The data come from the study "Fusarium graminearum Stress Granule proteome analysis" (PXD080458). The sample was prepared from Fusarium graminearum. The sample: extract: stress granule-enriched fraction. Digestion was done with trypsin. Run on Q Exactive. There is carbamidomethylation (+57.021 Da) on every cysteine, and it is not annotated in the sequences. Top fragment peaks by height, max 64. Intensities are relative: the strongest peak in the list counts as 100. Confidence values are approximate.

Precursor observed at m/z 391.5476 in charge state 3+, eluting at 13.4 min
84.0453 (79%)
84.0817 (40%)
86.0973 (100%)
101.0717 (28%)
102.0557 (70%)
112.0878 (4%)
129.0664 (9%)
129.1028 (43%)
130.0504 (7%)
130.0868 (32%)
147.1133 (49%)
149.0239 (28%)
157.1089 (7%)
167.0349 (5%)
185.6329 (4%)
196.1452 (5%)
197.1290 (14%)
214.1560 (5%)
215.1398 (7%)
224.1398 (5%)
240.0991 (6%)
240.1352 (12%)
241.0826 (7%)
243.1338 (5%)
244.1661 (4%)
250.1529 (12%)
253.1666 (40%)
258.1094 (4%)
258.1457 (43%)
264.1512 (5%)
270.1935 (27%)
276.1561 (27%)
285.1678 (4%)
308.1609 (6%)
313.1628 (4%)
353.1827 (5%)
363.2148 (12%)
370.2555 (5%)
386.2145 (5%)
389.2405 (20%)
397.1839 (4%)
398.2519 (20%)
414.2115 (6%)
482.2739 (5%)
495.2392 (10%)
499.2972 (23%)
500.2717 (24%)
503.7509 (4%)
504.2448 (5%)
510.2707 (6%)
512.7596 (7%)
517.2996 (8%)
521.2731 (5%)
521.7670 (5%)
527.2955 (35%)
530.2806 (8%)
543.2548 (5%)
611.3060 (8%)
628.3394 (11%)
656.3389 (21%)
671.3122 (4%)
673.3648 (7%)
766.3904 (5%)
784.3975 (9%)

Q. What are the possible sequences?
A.
1. LRQEEQIEK - confident

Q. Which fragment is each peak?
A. 86.0973 (Imm-L/I), 84.0453 (Imm-E-H2O), 102.0557 (Imm-E), 147.1133 (y1), 129.1028 (y1-H2O), 258.1457 (y2-H2O), 84.0817 (Imm-K-NH3), 253.1666 (b2-NH3), 527.2955 (b4), 130.0868 (y1-NH3), 101.0717 (Imm-Q), 276.1561 (y2), 270.1935 (b2), 500.2717 (y4-NH3), 499.2972 (a4), 656.3389 (b5), 389.2405 (y3), 398.2519 (b3), 628.3394 (a5), 784.3975 (b6), 517.2996 (y4), 530.2806 (y8(2+)), 215.1398 (internal-IE-CO), 240.0991 (internal-QE-H2O), 510.2707 (b4-NH3), 414.2115 (internal-RQE), 370.2555 (a3), 243.1338 (internal-IE), 521.2731 (y8-H2O(2+)), 521.7670 (y8-NH3(2+)), 766.3904 (b6-H2O), 543.2548 (internal-RQEE), 264.1512 (b4(2+)), 285.1678 (internal-RQ), 258.1094 (internal-QE), 112.0878 (Imm-R-NH3)

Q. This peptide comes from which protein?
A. Small ribosomal subunit protein mS23 (FUG_LOCUS55152, A0A4E9DKH5, Gibberella zeae), residues 177 to 185.